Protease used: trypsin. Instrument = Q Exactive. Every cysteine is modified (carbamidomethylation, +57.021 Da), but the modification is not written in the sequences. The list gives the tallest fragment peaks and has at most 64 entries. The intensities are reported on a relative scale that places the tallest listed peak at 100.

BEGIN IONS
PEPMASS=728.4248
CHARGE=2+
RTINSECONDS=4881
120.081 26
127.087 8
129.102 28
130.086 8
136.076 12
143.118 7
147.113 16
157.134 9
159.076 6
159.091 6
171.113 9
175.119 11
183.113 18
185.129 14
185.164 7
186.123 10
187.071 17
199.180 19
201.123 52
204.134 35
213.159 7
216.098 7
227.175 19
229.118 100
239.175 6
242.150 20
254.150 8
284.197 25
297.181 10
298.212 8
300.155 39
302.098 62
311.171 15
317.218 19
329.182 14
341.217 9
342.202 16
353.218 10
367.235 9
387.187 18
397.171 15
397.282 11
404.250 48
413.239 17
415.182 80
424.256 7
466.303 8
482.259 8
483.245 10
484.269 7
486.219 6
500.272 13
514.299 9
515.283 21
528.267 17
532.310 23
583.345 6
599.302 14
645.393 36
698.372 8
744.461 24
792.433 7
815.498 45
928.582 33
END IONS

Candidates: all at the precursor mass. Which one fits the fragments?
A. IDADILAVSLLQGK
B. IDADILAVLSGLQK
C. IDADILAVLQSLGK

C: IDADILAVLQSLGK. Counting the matched b and y ions gives 10 for A, 10 for B and 13 for C.

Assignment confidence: 99%
Labelled peaks: 147.113 (y1), 204.134 (y2), 317.218 (y3), 404.250 (y4), 532.310 (y5), 645.393 (y6), 744.461 (y7), 815.498 (y8), 928.582 (y9), 229.118 (b2), 300.155 (b3), 415.182 (b4), 528.267 (b5), 129.102 (y1-H2O), 130.086 (y1-NH3), 186.123 (y2-H2O), 514.299 (y5-H2O), 515.283 (y5-NH3), 397.171 (b4-H2O), 201.123 (a2), 387.187 (a4), 500.272 (a5), 143.118 (AV-CO internal), 157.134 (LA-CO internal), 159.076 (DA-CO internal), 171.113 (AV internal), 185.129 (LA internal), 185.164 (VL-CO internal), 187.071 (DA internal), 199.180 (IL-CO internal), 213.159 (VL internal), 216.098 (QS internal), 227.175 (IL internal), 242.150 (LQ internal), 284.197 (LAV internal), 298.212 (ILA internal), 302.098 (DAD internal), 311.171 (LQS-H2O internal), 329.182 (LQS internal), 341.217 (VLQ internal), 342.202 (DIL internal), 397.282 (ILAV internal), 413.239 (ADIL internal)